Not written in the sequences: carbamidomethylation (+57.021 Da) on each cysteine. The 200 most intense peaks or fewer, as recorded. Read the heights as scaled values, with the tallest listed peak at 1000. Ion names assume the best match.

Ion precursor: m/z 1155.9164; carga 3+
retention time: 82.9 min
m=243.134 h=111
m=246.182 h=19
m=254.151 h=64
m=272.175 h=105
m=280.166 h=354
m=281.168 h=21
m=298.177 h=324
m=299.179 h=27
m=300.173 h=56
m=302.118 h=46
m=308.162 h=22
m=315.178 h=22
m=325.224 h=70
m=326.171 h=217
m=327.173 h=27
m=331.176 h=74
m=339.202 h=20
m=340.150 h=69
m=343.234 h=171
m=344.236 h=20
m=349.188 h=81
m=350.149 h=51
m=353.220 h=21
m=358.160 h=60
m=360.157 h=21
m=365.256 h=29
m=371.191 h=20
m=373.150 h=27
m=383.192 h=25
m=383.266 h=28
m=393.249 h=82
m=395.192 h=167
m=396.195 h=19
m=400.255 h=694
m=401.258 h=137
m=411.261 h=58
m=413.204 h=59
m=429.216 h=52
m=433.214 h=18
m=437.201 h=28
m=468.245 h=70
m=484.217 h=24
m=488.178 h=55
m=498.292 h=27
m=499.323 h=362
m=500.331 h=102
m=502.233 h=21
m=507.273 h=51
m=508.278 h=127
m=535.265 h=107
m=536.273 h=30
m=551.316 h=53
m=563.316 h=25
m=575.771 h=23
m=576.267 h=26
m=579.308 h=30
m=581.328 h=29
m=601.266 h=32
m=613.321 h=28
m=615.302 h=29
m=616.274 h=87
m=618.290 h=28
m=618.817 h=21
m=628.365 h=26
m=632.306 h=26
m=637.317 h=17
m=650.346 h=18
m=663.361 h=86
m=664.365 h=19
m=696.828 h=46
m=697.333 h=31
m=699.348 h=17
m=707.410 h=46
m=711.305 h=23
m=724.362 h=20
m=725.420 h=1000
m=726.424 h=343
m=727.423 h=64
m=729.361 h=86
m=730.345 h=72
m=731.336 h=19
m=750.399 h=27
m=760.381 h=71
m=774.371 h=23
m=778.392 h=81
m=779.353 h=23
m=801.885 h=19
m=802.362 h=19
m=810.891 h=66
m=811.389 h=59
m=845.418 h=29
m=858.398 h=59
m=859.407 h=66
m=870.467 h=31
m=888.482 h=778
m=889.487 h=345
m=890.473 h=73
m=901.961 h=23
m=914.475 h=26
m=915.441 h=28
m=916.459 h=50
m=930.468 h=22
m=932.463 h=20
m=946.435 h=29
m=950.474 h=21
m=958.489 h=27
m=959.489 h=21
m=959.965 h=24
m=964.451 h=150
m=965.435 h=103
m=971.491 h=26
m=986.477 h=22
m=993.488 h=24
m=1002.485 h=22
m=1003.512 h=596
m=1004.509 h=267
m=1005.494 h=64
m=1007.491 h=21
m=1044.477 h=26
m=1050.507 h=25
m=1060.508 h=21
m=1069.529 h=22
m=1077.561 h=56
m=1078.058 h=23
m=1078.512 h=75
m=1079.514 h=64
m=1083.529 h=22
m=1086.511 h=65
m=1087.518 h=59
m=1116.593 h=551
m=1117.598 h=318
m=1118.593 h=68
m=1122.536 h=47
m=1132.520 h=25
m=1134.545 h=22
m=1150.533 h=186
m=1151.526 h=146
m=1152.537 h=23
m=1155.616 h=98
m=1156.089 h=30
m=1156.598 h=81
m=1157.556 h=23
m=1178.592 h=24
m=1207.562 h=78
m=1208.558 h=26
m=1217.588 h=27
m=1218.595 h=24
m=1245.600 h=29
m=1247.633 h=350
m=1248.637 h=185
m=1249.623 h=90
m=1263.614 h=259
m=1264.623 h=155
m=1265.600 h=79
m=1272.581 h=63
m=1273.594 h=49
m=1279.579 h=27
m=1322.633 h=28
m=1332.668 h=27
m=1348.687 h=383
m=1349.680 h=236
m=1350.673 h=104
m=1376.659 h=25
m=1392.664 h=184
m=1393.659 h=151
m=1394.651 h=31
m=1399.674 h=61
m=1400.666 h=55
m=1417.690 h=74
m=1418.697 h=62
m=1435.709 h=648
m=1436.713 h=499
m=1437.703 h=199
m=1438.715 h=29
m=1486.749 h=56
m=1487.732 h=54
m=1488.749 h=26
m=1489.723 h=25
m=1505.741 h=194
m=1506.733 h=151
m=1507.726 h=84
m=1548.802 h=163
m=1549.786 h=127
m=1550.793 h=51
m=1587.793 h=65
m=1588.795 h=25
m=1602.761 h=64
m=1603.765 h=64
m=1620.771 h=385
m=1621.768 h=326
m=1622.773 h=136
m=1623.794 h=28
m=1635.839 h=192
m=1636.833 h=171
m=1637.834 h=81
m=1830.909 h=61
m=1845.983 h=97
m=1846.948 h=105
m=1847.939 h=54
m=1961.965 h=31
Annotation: y2 +VK 246.182; y3 +P 343.234; y4 +G 400.255; y5 +V 499.323; y6 +E 628.365; y7 +P 725.420; y8 +Y 888.482; y9 +D 1003.512; y10 +I 1116.593; y11 +M 1247.633; y12 +T 1348.687; y13 +S 1435.709; y14 +I 1548.802; y15 +S 1635.839; y17 +PL 1845.983; b3 +GKY 349.188; b4 +W 535.265; b5 +K 663.361; b6 +D 778.392; b8 +GE 964.451; b9 +W 1150.533; b9^2+ 575.771; b10 +I 1263.614; b10^2+ 632.306; b11 +E 1392.664; b11^2+ 696.828; b12 +I 1505.741; b13 +D 1620.771; b13^2+ 810.891; b14^2+ +P 859.407; b15 +L 1830.909; y3-H2O 325.224; y7-H2O 707.410; y8-H2O 870.467; y9-NH3 986.477; y13-H2O 1417.690; y17-H2O^2+ 914.475; b3-H2O 331.176; b6-H2O 760.381; b8-H2O 946.435; b9-H2O 1132.520; b10-H2O 1245.600; b12-H2O 1487.732; b13-H2O 1602.761; b13-H2O^2+ 801.885; b16-H2O^2+ 950.474; b17-NH3^2+ 1007.491; a4 507.273; a6 750.399; a9 1122.536; int IE 243.134; int VGP 254.151; int WI-CO 272.175; int PLS-H2O 280.166; int PLS 298.177; int WI 300.173; int IDP 326.171; int EID-H2O 340.150; int YW 350.149; int VGPV 353.220; int EID 358.160; int MID 360.157; int GEW 373.150; int PEVG 383.192; int PLSI 411.261; int DPLS 413.204; int EWI 429.216; int ISTM 433.214; int DGEW 488.178; int PLSIS 498.292; int PLS-H2O 13C 281.168; int PLS 13C 299.179; int IDP 13C 327.173; y3 13C 344.236; y4 13C 401.258; y5 13C 500.331; b4 13C 536.273; b9^2+ 13C 576.267; b5 13C 664.365; b11^2+ 13C 697.333; y7 13C 726.424; y7 13C2 727.423; b13^2+ 13C 811.389; y8 13C 889.487; y9 13C 1004.509; y10 13C 1117.598; y10 13C2 1118.593; y11 13C 1248.637; b10 13C 1264.623; y12 13C 1349.680; y12 13C2 1350.673; b11 13C 1393.659; b11 13C2 1394.651; y13-H2O 13C 1418.697; y13 13C 1436.713; b12 13C 1506.733; b12 13C2 1507.726; b13-H2O 13C 1603.765; b13 13C 1621.768; b13 13C2 1622.773; y15 13C 1636.833; y15 13C2 1637.834
What it could be:
1. GKYWKDGEWIEIDPLSISTMIDYPEVGPVK 99%
PTMs: none | Theoretical neutral mass: 3464.7214 Da | Intensity explained: 77% | Bond coverage: 25 of 29 | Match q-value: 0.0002 | Source protein: Saccharopine dehydrogenase (HYPDE_31943, N0B502) | Location: 192-221 | Residues the ladder does not order: G1-Y3, G7-E8, V29-K30

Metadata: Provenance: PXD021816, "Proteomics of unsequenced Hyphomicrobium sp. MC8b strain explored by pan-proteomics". Origin (species): Hyphomicrobium sp. MC8b. Experimental condition: strain: MC8b; material: cells; medium: mineral minimal medium; time: exponential phase; genome: PRJEB40967. Protease: trypsin. MS/MS acquired on Q Exactive HF.